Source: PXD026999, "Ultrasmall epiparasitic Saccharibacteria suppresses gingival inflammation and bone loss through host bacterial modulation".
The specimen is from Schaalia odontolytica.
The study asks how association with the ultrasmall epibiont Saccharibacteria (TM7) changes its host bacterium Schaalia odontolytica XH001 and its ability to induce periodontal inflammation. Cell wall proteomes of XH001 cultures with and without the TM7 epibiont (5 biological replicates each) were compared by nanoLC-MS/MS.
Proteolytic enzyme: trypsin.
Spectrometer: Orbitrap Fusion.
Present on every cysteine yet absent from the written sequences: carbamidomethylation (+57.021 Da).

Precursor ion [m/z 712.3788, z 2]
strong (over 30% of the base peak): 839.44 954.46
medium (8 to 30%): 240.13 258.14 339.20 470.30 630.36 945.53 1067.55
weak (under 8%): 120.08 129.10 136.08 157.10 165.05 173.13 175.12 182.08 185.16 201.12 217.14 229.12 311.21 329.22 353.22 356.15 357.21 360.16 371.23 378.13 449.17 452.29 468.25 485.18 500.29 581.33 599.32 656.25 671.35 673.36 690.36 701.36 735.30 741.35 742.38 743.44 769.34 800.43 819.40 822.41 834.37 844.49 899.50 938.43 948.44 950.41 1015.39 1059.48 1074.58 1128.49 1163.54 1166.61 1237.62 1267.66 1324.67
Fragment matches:
175.12	y1
671.35	y6
742.38	y7
839.44	y8
954.46	y9
1067.55	y10
1166.61	y11
1267.66	y12
157.10	b2
258.14	b3
357.21	b4
470.30	b5
822.41	y8-NH3
240.13	b3-H2O
339.20	b4-H2O
452.29	b5-H2O
129.10	a2
329.22	a4
173.13	int. VT-CO
201.12	int. VT
229.12	int. ID
Potential peptides:
- GVTVIDPAGNPVER [99%]
Precursor mass error: -2.6 ppm | Bond coverage: 8 of 13 | Residues whose order the peaks leave open: G1-V2, G9-E13